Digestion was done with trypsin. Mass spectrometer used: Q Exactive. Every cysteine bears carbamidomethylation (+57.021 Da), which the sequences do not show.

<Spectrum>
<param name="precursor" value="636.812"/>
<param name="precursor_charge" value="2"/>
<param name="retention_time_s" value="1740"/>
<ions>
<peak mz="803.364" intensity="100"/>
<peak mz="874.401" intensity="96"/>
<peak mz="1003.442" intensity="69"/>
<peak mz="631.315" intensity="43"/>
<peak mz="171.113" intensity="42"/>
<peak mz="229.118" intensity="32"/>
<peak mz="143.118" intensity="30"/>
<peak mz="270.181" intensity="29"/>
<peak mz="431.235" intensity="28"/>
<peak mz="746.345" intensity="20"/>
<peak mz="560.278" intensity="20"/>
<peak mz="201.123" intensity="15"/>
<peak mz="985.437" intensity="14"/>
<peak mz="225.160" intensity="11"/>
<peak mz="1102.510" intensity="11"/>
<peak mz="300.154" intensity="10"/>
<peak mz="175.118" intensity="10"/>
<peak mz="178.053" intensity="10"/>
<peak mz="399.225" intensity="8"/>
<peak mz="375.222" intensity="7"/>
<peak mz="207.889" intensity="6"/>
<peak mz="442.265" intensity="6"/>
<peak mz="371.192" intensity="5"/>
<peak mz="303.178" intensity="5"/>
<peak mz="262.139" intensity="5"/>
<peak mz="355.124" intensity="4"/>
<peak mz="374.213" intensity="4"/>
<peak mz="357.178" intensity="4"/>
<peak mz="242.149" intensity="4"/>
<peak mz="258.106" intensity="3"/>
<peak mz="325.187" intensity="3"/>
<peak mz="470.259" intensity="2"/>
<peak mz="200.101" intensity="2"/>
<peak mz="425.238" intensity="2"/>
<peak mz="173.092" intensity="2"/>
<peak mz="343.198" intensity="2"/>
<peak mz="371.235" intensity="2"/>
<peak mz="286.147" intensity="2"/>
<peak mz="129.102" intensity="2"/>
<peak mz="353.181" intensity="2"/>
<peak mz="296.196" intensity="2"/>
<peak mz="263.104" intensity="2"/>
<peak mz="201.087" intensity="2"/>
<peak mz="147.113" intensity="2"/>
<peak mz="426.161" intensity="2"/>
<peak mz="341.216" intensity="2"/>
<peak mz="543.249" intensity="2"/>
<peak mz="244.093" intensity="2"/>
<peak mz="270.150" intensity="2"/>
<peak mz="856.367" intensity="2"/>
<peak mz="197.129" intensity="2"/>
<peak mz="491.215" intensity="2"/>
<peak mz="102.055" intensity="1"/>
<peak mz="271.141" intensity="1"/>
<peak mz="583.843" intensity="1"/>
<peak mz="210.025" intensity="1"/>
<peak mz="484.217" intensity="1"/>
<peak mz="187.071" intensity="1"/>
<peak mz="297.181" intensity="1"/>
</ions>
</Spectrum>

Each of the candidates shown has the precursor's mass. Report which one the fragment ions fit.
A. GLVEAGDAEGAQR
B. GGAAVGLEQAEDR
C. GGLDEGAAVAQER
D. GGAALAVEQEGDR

Answer: A

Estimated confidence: 99%
Peak labels: 102.055 [immonium E] | 143.118 [a2] | 171.113 [b2] | 173.092 [internal EA-CO] | 175.118 [y1] | 187.071 [internal DA] | 200.101 [internal AQ] | 201.087 [internal EA] | 201.123 [internal VE-CO] | 229.118 [internal VE] | 244.093 [internal AGD] | 258.106 [internal EAG] | 270.181 [b3] | 286.147 [y2-NH3] | 300.154 [internal VEA] | 303.178 [y2] | 357.178 [internal VEAG] | 374.213 [y3] | 399.225 [b4] | 431.235 [y4] | 442.265 [a5] | 470.259 [b5] | 543.249 [y5-NH3] | 560.278 [y5] | 631.315 [y6] | 746.345 [y7] | 803.364 [y8] | 874.401 [y9] | 985.437 [y10-H2O] | 1003.442 [y10] | 1102.510 [y11]